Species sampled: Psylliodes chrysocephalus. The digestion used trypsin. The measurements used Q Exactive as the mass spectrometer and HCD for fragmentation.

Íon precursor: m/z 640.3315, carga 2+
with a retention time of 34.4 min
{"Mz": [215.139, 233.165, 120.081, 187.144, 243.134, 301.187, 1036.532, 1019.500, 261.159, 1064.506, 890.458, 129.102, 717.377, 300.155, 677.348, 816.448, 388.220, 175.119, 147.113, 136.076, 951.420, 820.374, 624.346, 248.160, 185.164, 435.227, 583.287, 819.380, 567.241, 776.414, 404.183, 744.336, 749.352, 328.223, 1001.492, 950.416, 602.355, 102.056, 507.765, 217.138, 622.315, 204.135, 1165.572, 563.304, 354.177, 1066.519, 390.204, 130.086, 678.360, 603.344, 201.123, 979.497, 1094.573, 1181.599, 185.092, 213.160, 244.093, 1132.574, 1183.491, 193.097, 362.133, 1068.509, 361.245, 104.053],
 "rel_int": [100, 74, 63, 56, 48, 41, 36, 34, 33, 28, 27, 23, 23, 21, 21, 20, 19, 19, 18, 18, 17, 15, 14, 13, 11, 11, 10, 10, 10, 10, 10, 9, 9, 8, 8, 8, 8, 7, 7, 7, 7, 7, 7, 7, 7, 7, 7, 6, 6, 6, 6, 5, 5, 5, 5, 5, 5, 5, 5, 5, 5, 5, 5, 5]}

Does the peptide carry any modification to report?
No reportable modification.

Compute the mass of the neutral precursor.
The m/z less the proton mass (1.00728), all multiplied by 2, is 1278.648 Da.

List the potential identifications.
{"FLENVNSDITK": "near certain"}

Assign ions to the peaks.
y1 (147.113), y2 (248.160), y3 (361.245), y5 (563.304), y6 (677.348), y7 (776.414), y8 (890.458), y9 (1019.500), y10 (1132.574), b2 (261.159), b3 (390.204), y1-H2O (129.102), y1-NH3 (130.086), y9-H2O (1001.492), a2 (233.165), imm. E (102.056), imm. F (120.081)

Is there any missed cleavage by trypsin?
No missed cleavages.